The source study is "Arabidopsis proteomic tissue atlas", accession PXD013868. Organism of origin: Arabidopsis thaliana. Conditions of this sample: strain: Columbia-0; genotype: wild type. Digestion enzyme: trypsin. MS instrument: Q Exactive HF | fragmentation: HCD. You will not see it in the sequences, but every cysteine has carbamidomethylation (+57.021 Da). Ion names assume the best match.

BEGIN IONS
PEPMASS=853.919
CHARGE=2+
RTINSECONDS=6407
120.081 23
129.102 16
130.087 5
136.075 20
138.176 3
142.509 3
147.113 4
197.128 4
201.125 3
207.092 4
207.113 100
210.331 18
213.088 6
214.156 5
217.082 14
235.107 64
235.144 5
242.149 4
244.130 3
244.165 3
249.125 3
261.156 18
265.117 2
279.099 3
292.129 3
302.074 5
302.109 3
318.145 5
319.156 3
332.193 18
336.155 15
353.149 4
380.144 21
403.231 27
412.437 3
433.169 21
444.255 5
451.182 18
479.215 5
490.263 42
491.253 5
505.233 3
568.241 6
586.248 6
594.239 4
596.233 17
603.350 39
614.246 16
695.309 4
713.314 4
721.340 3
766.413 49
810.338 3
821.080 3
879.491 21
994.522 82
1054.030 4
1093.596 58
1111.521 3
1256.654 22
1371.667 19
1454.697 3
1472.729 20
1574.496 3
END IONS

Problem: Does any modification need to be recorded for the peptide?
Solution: No, none to report.

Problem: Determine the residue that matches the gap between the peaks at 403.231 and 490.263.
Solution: They sit 87.032 apart, and that matches serine (S) (residue mass 87.032).

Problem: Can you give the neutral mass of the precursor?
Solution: 1705.823 Da [(m/z − 1.00728) × 2].

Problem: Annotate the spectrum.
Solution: 147.11 is y1 +K | 261.16 is y2 +N | 332.19 is y3 +A | 403.23 is y4 +A | 490.26 is y5 +S | 603.35 is y6 +L | 766.41 is y7 +Y | 879.49 is y8 +L | 994.52 is y9 +D | 1093.60 is y10 +V | 1256.65 is y11 +Y | 1472.73 is y13 +TD | 235.11 is b2 +SF | 336.16 is b3 +T | 451.18 is b4 +D | 614.25 is b5 +Y | 713.31 is b6 +V | 129.10 is y1-H2O | 130.09 is y1-NH3 | 244.13 is y2-NH3 | 318.15 is b3-H2O | 433.17 is b4-H2O | 596.23 is b5-H2O | 695.31 is b6-H2O | 810.34 is b7-H2O | 207.11 is a2 | 586.25 is a5 | 201.13 is int. LS | 217.08 is int. TD | 249.13 is int. FT | 279.10 is int. DY | 380.14 is int. TDY | 479.22 is int. TDYV | 491.25 is int. YVDL | 120.08 is imm F | 136.08 is imm Y

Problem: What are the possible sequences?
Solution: SFTDYVDLYLSAANK
Assignment confidence: near certain, 99%
Competing matches: -

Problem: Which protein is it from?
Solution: DNA topoisomerase 2 (TOP2, P30182), residues 268 to 282 (other genes whose proteins hold it: 3).

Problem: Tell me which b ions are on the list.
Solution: b2, b3, b4, b5 and b6.

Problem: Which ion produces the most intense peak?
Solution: m/z 207.113 is a2: the first 2 residues (SF), charge 1+, minus CO.